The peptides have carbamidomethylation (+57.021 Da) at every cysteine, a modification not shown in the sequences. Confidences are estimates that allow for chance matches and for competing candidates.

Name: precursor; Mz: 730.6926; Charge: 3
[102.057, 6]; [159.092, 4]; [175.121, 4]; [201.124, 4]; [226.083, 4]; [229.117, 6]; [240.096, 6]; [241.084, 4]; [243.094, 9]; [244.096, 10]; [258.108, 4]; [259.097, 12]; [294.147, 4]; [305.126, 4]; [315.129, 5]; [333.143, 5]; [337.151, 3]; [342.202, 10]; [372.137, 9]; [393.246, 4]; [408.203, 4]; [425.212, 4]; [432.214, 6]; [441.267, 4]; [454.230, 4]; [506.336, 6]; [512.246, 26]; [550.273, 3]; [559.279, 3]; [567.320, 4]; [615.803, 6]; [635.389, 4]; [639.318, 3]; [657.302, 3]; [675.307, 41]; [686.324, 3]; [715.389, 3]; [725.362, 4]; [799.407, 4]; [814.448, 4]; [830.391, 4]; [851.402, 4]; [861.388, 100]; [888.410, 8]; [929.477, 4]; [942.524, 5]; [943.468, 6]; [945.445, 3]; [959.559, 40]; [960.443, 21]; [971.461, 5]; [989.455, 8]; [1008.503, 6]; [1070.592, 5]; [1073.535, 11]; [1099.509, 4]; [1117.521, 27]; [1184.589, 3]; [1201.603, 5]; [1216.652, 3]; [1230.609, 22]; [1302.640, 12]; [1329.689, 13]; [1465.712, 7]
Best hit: SSSAVVGHYTQLVWYSSYR
Chance of being right: 99%
Mods: none; Precursor mass error: +0.8 ppm; Neutral mass: 2189.056 Da; Order not shown by the fragments: S3-A4, G7-H8, S17-Y18
Fragment annotation:
[102.057, 6] none; [159.092, 4] imm. W; [175.121, 4] y1; [201.124, 4] none; [226.083, 4] none; [229.117, 6] none; [240.096, 6] none; [241.084, 4] none; [243.094, 9] none; [244.096, 10] b3-H2O; [258.108, 4] none; [259.097, 12] none; [294.147, 4] none; [305.126, 4] none; [315.129, 5] b4-H2O; [333.143, 5] b4; [337.151, 3] none; [342.202, 10] none; [372.137, 9] none; [393.246, 4] none; [408.203, 4] none; [425.212, 4] y3; [432.214, 6] b5; [441.267, 4] none; [454.230, 4] none; [506.336, 6] none; [512.246, 26] y4; [550.273, 3] none; [559.279, 3] none; [567.320, 4] none; [615.803, 6] b12^2; [635.389, 4] none; [639.318, 3] none; [657.302, 3] y5-H2O; [675.307, 41] y5; [686.324, 3] none; [715.389, 3] none; [725.362, 4] b8; [799.407, 4] none; [814.448, 4] none; [830.391, 4] y13^2; [851.402, 4] none; [861.388, 100] y6; [888.410, 8] b9; [929.477, 4] y15^2; [942.524, 5] none; [943.468, 6] none; [945.445, 3] none; [959.559, 40] none; [960.443, 21] y7; [971.461, 5] b10-H2O; [989.455, 8] b10; [1008.503, 6] y17^2; [1070.592, 5] none; [1073.535, 11] y8; [1099.509, 4] b11-H2O; [1117.521, 27] b11; [1184.589, 3] y9-NH3; [1201.603, 5] y9; [1216.652, 3] none; [1230.609, 22] b12; [1302.640, 12] y10; [1329.689, 13] b13; [1465.712, 7] y11

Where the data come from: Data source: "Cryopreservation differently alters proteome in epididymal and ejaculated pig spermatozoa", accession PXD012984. The sample was prepared from Sus scrofa domesticus. Conditions of this sample: material: spermatozoa. enzyme=trypsin. Instrument for these spectra: TripleTOF 5600.